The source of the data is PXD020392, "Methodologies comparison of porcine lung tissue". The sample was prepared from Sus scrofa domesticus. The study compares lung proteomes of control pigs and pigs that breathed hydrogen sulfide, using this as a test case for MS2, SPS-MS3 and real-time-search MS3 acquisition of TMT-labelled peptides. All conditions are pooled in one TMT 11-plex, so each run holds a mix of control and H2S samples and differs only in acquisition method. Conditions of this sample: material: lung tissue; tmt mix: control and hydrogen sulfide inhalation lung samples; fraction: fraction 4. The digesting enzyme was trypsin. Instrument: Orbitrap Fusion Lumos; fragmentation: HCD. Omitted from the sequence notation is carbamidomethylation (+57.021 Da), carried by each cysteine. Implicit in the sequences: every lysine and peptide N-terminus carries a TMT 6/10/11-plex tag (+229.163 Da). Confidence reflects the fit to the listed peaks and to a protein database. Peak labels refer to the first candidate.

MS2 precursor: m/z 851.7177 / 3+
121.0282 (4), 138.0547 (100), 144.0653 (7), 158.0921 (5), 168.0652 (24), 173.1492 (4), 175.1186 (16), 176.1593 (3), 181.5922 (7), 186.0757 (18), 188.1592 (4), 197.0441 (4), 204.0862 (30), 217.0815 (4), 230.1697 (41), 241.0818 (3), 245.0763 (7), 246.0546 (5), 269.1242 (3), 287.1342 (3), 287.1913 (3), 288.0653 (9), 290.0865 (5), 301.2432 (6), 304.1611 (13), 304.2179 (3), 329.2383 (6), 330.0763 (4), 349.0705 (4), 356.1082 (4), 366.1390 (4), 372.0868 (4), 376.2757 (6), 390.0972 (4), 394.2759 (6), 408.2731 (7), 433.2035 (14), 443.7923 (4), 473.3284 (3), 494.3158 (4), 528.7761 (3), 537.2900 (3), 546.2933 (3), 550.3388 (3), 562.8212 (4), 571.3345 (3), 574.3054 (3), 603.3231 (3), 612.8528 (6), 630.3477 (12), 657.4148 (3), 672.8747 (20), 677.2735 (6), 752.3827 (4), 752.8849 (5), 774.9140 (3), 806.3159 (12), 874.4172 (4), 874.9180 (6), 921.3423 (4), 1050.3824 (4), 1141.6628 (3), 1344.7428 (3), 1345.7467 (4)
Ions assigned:
175.1186 y1 +R
304.1611 y2 +E
433.2035 y3 +E
677.2735 y5 +ED
806.3159 y6 +E
921.3423 y7 +D
1050.3824 y8 +E
329.2383 b1 +V
408.2731 b3++ +KE
443.7923 b4++ +A
630.3477 b7++ +EED
752.3827 b9++ +ED
874.4172 b11++ +ED
158.0921 y1-NH3
287.1342 y2-NH3
301.2432 a1
230.1697 cleaved tag
752.8849 b9++ 13C
874.9180 b11++ 13C
Proposed peptide: VKEAEEDEDEDEEDEER
ID confidence: 0.99
Modified residues: only the fixed ones
Monoisotopic mass: 2552.1291 Da
Intensity explained: 33%
Neutral mass: 2552.131 Da
Order not fixed by the main ion series: K2-E3, E5-D7, E8-D9, E13-D14